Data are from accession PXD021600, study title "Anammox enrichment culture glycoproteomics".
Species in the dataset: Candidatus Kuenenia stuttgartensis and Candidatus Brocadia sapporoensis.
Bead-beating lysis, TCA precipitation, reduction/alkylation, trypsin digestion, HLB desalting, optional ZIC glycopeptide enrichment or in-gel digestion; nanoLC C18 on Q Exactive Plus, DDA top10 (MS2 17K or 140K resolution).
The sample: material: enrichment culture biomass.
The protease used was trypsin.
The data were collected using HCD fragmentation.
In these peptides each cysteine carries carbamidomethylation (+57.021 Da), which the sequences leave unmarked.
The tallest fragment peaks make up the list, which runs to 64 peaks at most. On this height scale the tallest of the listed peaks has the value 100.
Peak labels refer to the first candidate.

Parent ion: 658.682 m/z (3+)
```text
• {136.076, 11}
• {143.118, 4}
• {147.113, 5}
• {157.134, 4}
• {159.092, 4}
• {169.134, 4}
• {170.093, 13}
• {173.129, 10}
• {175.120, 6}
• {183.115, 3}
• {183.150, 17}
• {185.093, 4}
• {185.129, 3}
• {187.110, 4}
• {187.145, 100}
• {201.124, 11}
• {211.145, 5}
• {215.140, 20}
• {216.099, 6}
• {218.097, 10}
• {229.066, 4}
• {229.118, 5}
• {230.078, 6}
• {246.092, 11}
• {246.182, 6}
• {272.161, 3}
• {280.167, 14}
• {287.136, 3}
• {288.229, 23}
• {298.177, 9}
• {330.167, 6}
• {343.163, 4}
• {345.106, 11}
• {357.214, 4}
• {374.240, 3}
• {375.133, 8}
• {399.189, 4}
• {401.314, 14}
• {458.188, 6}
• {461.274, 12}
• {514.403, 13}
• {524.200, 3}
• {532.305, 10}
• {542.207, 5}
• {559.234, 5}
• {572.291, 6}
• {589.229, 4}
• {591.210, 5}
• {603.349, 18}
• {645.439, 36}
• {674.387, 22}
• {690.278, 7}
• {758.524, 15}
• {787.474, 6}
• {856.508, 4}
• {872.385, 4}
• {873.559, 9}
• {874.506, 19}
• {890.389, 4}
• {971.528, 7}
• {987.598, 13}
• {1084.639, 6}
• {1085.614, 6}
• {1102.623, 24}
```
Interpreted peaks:
- y1, 147.113
- y2, 246.182
- y3, 374.240
- y4, 461.274
- y5, 532.305
- y6, 603.349
- y7, 674.387
- y8, 787.474
- y9, 874.506
- y10, 987.598
- y11, 1084.639
- b2, 246.092
- b3, 375.133
- b5, 591.210
- b6, 690.278
- b8, 890.389
- y3-17, 357.214
- b2-17, 229.066
- b8-18, 872.385
- a2, 218.097
- int. SLA, 272.161
- int. LSP-18, 280.167
- int. ASQ, 287.136
- int. LSP, 298.177
Call: NMETDVLSPISLAAASQVK
Confidence in the match: 99%
Monoisotopic mass: 1973.0139 Da; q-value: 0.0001; Order not fixed by the main ion series: N1-M2, T4-D5, L7-S8